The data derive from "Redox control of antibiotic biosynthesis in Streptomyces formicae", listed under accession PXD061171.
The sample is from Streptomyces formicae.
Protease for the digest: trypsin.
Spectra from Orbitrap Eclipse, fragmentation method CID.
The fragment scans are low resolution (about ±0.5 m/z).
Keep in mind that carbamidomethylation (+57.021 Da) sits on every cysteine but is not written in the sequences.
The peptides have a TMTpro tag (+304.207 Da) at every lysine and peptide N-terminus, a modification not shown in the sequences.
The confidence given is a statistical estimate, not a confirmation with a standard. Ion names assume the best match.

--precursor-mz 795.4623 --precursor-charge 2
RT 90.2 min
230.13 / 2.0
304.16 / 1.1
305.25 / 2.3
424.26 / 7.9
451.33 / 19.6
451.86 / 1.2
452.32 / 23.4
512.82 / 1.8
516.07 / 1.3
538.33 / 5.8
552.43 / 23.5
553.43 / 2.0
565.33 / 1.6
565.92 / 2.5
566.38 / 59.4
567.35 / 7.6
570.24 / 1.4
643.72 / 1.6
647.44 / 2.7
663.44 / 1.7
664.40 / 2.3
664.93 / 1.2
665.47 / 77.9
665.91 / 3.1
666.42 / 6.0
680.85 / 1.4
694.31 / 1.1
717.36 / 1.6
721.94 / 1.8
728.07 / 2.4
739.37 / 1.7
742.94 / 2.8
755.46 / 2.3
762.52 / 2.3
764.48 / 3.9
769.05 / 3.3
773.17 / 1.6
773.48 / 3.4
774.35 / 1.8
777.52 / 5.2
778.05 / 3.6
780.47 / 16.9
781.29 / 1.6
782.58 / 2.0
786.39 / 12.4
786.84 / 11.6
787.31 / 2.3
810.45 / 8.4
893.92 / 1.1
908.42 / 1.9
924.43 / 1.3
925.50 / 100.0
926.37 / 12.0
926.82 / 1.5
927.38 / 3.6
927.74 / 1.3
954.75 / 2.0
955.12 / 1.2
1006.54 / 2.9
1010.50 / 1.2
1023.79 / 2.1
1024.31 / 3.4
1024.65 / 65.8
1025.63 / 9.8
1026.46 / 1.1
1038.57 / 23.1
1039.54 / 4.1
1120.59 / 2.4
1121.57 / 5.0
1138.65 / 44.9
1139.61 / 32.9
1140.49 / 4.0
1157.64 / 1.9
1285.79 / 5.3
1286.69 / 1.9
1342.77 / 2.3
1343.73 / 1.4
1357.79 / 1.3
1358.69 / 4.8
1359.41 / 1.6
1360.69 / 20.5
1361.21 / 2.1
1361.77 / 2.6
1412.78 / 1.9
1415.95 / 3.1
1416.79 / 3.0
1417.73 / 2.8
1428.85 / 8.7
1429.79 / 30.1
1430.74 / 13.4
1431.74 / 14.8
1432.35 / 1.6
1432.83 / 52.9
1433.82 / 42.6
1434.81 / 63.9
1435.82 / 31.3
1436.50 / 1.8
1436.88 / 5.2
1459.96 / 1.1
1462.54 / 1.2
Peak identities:
ion	m/z
y1 +K	451.33
y2 +T	552.43
y3 +L	665.47
y4 +D	780.47
y6 +PF	1024.65
y7 +N	1138.65
b1 +F	452.32
b2 +N	566.38
b4 +PF	810.45
b5 +D	925.50
b6 +L	1038.57
y3-H2O	647.44
y4-H2O	762.52
y6-H2O	1006.54
y7-H2O	1120.59
a1	424.26
a2	538.33
parent-H2O^2+	786.39
y2 13C	553.43
b2 13C	567.35
y4 13C	781.29
b5 13C	926.37
y6 13C	1025.63
b6 13C	1039.54
First choice: FNPFDLTK
Estimated confidence: 0.99
Calculated mass: 1588.9110 Da; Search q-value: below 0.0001